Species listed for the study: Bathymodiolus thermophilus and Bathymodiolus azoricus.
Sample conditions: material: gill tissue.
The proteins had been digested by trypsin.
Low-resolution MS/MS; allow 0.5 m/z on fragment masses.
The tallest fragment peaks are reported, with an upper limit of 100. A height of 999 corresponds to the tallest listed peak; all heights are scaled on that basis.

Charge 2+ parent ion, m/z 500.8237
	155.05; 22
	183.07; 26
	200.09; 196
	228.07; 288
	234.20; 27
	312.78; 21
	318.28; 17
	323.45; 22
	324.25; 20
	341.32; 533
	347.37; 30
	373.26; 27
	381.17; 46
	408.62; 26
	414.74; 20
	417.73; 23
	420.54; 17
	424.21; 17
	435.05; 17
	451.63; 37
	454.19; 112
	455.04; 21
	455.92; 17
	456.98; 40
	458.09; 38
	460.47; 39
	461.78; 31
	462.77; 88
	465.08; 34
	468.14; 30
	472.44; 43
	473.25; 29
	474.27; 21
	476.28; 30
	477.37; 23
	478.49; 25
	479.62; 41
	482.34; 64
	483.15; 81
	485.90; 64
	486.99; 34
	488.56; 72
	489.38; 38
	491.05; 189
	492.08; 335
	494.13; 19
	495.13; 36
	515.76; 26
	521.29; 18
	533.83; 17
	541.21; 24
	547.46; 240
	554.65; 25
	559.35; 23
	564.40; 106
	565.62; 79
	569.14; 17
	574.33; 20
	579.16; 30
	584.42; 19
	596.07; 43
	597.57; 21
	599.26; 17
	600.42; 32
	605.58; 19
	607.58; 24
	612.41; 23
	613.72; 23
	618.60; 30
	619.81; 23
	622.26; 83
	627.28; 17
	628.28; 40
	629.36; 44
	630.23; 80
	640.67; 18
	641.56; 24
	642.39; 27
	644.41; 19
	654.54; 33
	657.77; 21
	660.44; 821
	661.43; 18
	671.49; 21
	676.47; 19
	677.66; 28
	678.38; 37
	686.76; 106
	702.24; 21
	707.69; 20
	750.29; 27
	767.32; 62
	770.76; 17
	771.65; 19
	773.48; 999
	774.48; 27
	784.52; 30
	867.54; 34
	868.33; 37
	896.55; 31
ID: NLLISLLSK (prob. 99%)
Share of listed intensity explained: 55% | Cleavages seen: 6 of 8 | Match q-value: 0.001
Peak labels: y7 at 773.48; y6 at 660.44; b3 at 341.32; precursor-H2O 2+ at 492.08; b2 at 228.07; y5 at 547.46; a2 at 200.09; b4 at 454.19; b6 at 654.54; y2 at 234.20; y6-H2O at 642.39; y7 isotope at 774.48; b5 at 541.21; b4 isotope at 455.04; y6 isotope at 661.43